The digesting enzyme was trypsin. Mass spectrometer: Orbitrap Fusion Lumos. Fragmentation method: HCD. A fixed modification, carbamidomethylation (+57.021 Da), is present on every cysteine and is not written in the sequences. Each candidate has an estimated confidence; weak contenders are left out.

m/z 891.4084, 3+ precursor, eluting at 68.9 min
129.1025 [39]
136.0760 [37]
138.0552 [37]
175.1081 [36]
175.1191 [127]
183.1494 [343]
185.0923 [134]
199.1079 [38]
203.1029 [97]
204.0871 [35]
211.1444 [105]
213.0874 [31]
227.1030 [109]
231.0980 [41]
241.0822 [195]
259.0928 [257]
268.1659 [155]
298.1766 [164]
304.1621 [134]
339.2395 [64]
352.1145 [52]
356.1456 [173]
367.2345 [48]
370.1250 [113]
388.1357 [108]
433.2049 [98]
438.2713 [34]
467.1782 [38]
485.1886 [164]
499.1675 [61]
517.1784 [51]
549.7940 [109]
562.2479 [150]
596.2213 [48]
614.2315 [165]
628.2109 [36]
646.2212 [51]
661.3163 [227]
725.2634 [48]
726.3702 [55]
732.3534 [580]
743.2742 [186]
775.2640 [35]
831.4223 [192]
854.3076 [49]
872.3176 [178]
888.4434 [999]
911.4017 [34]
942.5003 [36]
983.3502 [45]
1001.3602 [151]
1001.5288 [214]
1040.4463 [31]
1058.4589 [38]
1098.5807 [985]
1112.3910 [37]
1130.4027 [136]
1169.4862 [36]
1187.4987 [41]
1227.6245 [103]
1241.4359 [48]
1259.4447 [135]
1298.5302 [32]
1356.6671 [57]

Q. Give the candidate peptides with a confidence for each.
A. TTIPEEEEEEEEEPIGVAVEEER
How sure: very high
Other candidates: nothing close

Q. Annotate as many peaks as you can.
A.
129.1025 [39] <?>
136.0760 [37] <?>
138.0552 [37] <?>
175.1081 [36] <a2>
175.1191 [127] <y1>
183.1494 [343] <internal-IP-CO>
185.0923 [134] <b2-H2O>
199.1079 [38] <internal-PE-CO>
203.1029 [97] <b2>
204.0871 [35] <?>
211.1444 [105] <internal-IP>
213.0874 [31] <?>
227.1030 [109] <internal-PE>
231.0980 [41] <internal-EE-CO>
241.0822 [195] <internal-EE-H2O>
259.0928 [257] <internal-EE>
268.1659 [155] <internal-PIG>
298.1766 [164] <b3-H2O>
304.1621 [134] <y2>
339.2395 [64] <?>
352.1145 [52] <?>
356.1456 [173] <internal-PEE>
367.2345 [48] <internal-PIGV>
370.1250 [113] <internal-EEE-H2O>
388.1357 [108] <internal-EEE>
433.2049 [98] <y3>
438.2713 [34] <internal-PIGVA>
467.1782 [38] <?>
485.1886 [164] <internal-PEEE>
499.1675 [61] <?>
517.1784 [51] <internal-EEEE>
549.7940 [109] <y10 2+>
562.2479 [150] <y4>
596.2213 [48] <?>
614.2315 [165] <internal-PEEEE>
628.2109 [36] <?>
646.2212 [51] <?>
661.3163 [227] <y5>
725.2634 [48] <?>
726.3702 [55] <?>
732.3534 [580] <y6>
743.2742 [186] <internal-PEEEEE>
775.2640 [35] <?>
831.4223 [192] <y7>
854.3076 [49] <?>
872.3176 [178] <?>
888.4434 [999] <y8>
911.4017 [34] <b8-H2O>
942.5003 [36] <?>
983.3502 [45] <?>
1001.3602 [151] <?>
1001.5288 [214] <y9>
1040.4463 [31] <b9-H2O>
1058.4589 [38] <b9>
1098.5807 [985] <y10>
1112.3910 [37] <?>
1130.4027 [136] <?>
1169.4862 [36] <b10-H2O>
1187.4987 [41] <b10>
1227.6245 [103] <y11>
1241.4359 [48] <?>
1259.4447 [135] <?>
1298.5302 [32] <b11-H2O>
1356.6671 [57] <y12>

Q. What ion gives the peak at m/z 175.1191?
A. The signal at m/z 175.1191 corresponds to y1, namely the last residue (R), charge 1+.

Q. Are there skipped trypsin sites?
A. Count: 0.

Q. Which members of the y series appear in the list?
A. y1, y2, y3, y4, y5, y6, y7, y8, y9, y10, y11 and y12.